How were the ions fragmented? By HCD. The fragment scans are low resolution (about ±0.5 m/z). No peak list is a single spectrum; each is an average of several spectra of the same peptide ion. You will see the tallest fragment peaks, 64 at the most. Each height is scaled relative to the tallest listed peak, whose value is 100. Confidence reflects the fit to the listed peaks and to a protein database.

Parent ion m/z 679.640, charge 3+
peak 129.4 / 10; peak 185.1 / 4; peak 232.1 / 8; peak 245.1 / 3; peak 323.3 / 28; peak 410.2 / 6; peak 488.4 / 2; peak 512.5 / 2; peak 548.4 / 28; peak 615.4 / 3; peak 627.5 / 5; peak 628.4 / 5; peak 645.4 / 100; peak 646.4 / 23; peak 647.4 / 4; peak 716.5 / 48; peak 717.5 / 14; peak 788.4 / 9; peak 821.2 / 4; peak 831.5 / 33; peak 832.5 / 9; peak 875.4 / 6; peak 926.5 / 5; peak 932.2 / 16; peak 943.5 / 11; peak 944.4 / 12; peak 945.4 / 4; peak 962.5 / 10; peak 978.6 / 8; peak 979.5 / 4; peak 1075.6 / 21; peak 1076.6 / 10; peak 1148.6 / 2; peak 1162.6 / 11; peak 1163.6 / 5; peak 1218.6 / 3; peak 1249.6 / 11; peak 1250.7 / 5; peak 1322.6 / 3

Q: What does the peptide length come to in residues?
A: It contains 20 residues.

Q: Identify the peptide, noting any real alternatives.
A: SSGFSGQHSSPFDAPSQTGR (99%)

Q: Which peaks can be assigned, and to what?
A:
548.4: y5
645.4: y6
323.3: y6²⁺
716.5: y7
831.5: y8
978.6: y9
1075.6: y10
1162.6: y11
1249.6: y12
788.4: b8
875.4: b9
962.5: b10
627.5: y6-H2O
628.4: y6-NH3
944.4: b10-H2O
932.2: y18²⁺ or b19²⁺
646.4: y6+i
717.5: y7+i
832.5: y8+i
979.5: y9+i
1076.6: y10+i
1163.6: y11+i
1250.7: y12+i

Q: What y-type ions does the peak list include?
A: y5, y6, y7, y8, y9, y10, y11 and y12.

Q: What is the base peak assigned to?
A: m/z 645.4, ion y6, the last 6 residues (PSQTGR), charge 1+.

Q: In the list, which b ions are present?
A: b8, b9 and b10.